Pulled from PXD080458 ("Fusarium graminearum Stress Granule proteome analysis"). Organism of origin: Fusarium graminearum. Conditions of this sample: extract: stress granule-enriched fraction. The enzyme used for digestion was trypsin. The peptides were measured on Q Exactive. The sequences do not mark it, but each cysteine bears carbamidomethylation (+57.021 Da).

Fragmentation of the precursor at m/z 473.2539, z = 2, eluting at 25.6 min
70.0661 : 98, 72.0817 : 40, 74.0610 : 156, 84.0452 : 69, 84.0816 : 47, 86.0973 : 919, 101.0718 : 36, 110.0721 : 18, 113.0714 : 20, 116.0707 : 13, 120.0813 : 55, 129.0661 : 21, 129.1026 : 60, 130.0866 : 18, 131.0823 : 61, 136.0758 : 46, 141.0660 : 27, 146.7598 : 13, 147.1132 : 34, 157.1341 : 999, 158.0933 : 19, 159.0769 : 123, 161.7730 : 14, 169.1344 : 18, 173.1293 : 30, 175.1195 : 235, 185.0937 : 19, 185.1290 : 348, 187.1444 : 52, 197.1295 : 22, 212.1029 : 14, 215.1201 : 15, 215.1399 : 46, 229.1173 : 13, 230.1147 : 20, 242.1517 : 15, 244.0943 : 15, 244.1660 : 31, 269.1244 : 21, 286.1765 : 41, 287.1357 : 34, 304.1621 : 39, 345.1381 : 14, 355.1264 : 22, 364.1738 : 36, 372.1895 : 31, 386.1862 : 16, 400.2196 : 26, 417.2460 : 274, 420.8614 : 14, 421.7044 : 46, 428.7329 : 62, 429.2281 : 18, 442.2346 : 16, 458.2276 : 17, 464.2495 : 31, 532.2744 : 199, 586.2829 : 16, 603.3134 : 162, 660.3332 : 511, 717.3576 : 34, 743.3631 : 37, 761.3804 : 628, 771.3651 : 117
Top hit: ALTGADLER
Certainty: 99%
Mods: none | Monoisotopic mass: 944.4927 Da | Neutral mass: 944.493 Da | Order taken from the database: A1-L2
Fragment ions: 157.1341 is a2, 86.0973 is imm(L/I), 761.3804 is y7, 660.3332 is y6, 185.1290 is b2, 417.2460 is y3, 175.1195 is y1, 532.2744 is y4, 603.3134 is y5, 74.0610 is imm(T), 159.0769 is internal-TG, 84.0452 is imm(E-H2O), 428.7329 is y8-H2O²⁺, 131.0823 is internal-TG-CO, 187.1444 is internal-LT-CO, 215.1399 is internal-LT, 286.1765 is b3, 304.1621 is y2, 101.0718 is internal-GA-CO, 287.1357 is y2-NH3, 372.1895 is y7-H2O²⁺, 464.2495 is prec-H2O²⁺, 141.0660 is internal-TG-H2O, 400.2196 is y3-NH3, 197.1295 is internal-LT-H2O, 129.0661 is internal-GA, 230.1147 is internal-TGA, 158.0933 is y1-NH3, 586.2829 is y5-NH3, 244.0943 is internal-GAD, 212.1029 is internal-TGA-H2O, 229.1173 is internal-DL